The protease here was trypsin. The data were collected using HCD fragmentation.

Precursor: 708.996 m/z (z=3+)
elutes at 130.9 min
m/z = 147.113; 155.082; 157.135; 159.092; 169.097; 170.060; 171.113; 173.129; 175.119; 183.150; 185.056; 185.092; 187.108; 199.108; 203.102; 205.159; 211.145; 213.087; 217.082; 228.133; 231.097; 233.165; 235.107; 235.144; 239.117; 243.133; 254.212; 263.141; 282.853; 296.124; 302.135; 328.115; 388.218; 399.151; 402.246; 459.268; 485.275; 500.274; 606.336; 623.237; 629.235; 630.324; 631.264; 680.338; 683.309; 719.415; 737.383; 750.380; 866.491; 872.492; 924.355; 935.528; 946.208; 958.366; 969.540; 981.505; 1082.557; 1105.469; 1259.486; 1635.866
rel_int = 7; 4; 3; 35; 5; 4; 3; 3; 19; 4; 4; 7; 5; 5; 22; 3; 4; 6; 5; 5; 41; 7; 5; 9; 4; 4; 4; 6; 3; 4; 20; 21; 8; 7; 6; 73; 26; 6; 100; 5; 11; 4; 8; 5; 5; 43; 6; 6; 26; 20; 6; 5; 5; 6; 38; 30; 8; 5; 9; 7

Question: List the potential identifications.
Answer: TEAPDDPDTTTDFLFGGGLR 99%

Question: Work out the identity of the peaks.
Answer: y6 606.34 | y5 459.27 | y7 719.42 | b2 231.10 | y9 981.51 | y8 866.49 | a2 203.10 | internal-PDD 328.12 | b3 302.14 | y1 175.12 | b6 629.24 | b12 1259.49 | y10 1082.56 | internal-APDD 399.15 | y4 402.25 | b9-H2O 924.36 | b2-H2O 213.09 | internal-DT 217.08 | internal-GGL 228.13 | internal-AP 169.10 | internal-GL 171.11